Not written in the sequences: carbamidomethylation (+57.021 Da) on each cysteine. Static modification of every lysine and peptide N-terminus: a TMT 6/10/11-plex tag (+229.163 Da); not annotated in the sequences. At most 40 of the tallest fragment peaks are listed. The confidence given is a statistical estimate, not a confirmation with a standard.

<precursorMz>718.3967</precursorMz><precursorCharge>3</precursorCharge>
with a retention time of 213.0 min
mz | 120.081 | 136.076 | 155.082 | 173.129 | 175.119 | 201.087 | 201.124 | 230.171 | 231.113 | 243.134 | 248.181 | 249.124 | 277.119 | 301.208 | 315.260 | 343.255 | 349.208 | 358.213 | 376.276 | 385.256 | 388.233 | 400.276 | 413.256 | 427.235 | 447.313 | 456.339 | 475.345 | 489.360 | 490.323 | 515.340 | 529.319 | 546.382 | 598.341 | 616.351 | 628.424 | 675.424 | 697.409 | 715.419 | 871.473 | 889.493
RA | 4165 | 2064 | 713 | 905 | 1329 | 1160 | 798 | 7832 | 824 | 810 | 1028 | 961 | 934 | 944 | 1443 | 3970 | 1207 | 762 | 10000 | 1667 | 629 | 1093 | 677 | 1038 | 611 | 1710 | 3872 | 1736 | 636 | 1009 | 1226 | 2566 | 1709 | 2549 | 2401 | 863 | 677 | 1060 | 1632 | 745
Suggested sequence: AVESVSSLEAEFEAVK [firm, 99%]
Modified residues: only the fixed ones
Calculated mass: 2152.1669 Da
Precursor mass error: +0.6 ppm
Backbone bonds with an ion: 9 of 15
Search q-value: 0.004
Specificity: one end was not made by the enzyme
Explained peaks: {"y1": 376.28, "y2": 475.35, "y3": 546.38, "y4": 675.42, "b1": 301.21, "b2": 400.28, "b3": 529.32, "b4": 616.35, "b5": 715.42, "b4-H2O": 598.34, "b5-H2O": 697.41, "b7-H2O": 871.47, "internal SL-CO": 173.13, "internal EA": 201.09, "internal SL": 201.12, "internal LE": 243.13, "internal EF-CO": 249.12, "internal EF": 277.12, "Imm-F": 120.08, "cleaved tag": 230.17}

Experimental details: The biological material was derived from Emiliania huxleyi. The enzyme used for digestion was trypsin. Fragment spectra were generated by HCD and measured on Q Exactive HF.